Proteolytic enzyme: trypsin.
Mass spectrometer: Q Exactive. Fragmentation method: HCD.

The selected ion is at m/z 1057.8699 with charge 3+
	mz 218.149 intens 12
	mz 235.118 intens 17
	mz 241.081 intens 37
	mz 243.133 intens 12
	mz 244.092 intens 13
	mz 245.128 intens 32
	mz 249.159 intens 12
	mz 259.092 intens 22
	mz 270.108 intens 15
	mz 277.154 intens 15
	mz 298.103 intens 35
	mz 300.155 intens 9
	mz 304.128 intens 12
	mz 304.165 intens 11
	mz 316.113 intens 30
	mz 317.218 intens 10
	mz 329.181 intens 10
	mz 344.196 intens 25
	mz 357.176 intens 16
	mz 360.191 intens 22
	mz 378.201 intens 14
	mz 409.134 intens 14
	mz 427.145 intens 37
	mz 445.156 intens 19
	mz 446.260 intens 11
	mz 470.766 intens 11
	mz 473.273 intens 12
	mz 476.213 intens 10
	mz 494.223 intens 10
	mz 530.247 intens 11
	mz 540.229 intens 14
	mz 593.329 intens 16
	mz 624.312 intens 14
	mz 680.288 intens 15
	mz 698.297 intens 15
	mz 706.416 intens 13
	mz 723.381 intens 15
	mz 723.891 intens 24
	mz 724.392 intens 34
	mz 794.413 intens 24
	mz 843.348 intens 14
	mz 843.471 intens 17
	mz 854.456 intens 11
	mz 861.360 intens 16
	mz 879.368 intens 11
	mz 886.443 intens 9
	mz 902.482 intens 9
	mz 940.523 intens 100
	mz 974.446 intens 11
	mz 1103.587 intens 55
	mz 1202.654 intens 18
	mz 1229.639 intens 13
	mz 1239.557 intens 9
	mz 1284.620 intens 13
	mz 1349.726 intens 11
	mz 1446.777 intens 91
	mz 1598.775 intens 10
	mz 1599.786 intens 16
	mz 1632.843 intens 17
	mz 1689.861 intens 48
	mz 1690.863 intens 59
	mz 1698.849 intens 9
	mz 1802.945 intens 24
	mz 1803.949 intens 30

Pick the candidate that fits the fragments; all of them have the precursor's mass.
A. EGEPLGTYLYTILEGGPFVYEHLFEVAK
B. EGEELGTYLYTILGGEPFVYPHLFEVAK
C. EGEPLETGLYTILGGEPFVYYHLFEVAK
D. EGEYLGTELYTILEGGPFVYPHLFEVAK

Result: B, EGEELGTYLYTILGGEPFVYPHLFEVAK.

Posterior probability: 0.98
Identified fragments: 218.149 [y2], 235.118 [internal PH], 241.081 [internal EE-H2O], 243.133 [internal EL], 244.092 [internal GGE], 245.128 [internal PF], 249.159 [internal YL-CO], 259.092 [internal EE], 277.154 [internal YL], 298.103 [b3-H2O], 300.155 [internal ELG], 316.113 [b3], 317.218 [y3], 344.196 [internal PFV], 357.176 [internal LGGE], 360.191 [internal VYP], 378.201 [internal TYL], 427.145 [b4-H2O], 445.156 [b4], 446.260 [y4], 470.766 [y8^2+], 540.229 [b5-H2O], 593.329 [y5], 624.312 [internal PHLFE], 698.297 [b7-H2O], 706.416 [y6], 723.381 [internal PHLFEV], 723.891 [y12^2+], 724.392 [y12^2+ 13C], 843.471 [y7], 861.360 [b8-H2O], 879.368 [b8], 940.523 [y8], 974.446 [b9-H2O], 1103.587 [y9], 1202.654 [y10], 1349.726 [y11], 1446.777 [y12], 1632.843 [y14], 1689.861 [y15], 1690.863 [y15 13C], 1802.945 [y16], 1803.949 [y16 13C]